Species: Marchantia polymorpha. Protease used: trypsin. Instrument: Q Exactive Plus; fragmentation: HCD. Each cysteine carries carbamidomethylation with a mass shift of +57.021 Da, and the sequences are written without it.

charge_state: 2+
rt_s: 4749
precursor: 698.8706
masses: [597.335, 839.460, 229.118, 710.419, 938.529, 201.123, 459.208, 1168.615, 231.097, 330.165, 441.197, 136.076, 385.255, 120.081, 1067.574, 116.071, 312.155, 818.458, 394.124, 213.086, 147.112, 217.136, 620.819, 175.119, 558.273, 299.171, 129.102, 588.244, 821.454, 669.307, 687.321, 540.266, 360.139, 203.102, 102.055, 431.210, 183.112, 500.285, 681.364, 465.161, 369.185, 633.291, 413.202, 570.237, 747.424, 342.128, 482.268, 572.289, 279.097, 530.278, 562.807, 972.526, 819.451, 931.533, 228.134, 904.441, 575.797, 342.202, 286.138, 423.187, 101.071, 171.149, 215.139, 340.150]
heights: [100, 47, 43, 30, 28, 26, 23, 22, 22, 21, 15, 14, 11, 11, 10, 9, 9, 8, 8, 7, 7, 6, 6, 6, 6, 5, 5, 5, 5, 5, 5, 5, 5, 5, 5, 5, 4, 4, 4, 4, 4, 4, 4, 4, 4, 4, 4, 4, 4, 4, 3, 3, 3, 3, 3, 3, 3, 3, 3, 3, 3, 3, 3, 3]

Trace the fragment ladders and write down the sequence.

The 2+ precursor at m/z 698.8706 corresponds to a neutral mass of 1395.727 Da.

Take water plus a proton (19.018) as the start and read the y series from the C-terminus:
y1 116.071: +97.053 = P
y3 385.255: +269.184 = perhaps L/I + R (order unknown)
y4 500.285: +115.030 = D
y5 597.335: +97.050 = P
y6 710.419: +113.084 = L/I
y7 839.460: +129.041 = E
y8 938.529: +99.069 = V
y9 1067.574: +129.045 = E
y10 1168.615: +101.041 = T
Delta mass, final y ion to intact peptide (MH+): 228.12 = perhaps D + L/I, or E + V (order unknown)

b series, N-terminal residue first, counted from a proton (1.007):
b2 229.118: +228.111 = perhaps D + L/I, or E + V, or M + P (order unknown)
b3 330.165: +101.047 = T
b4 459.208: +129.043 = E
b5 558.273: +99.065 = V
b6 687.321: +129.048 = E

Sequence with mass gaps: (228.111 Da)TEVELPD(269.184 Da)P. Leu and Ile weigh the same, so both are written L.

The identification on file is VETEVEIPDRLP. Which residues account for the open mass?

228.111 Da is VE, whose residues add up to 228.111.
269.184 Da is RL, whose residues add up to 269.185.
Calculated mass 1395.725 Da; observed 1395.727 Da.

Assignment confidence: confident
Peak annotations:
- 597.335: y5
- 839.460: y7
- 229.118: b2
- 710.419: y6
- 938.529: y8
- 201.123: a2
- 459.208: b4
- 1168.615: y10
- 231.097: int. ET
- 330.165: b3
- 441.197: b4-H2O
- 385.255: y3
- 1067.574: y9
- 116.071: y1
- 312.155: b3-H2O
- 213.086: int. PD
- 558.273: b5
- 821.454: y7-H2O
- 669.307: b6-H2O
- 687.321: b6
- 540.266: b5-H2O
- 360.139: int. ETE
- 203.102: int. ET-CO
- 102.055: E immonium
- 431.210: a4
- 500.285: y4
- 369.185: int. PDR
- 342.128: int. ETE-H2O
- 482.268: y4-H2O
- 530.278: a5
- 342.202: int. VEI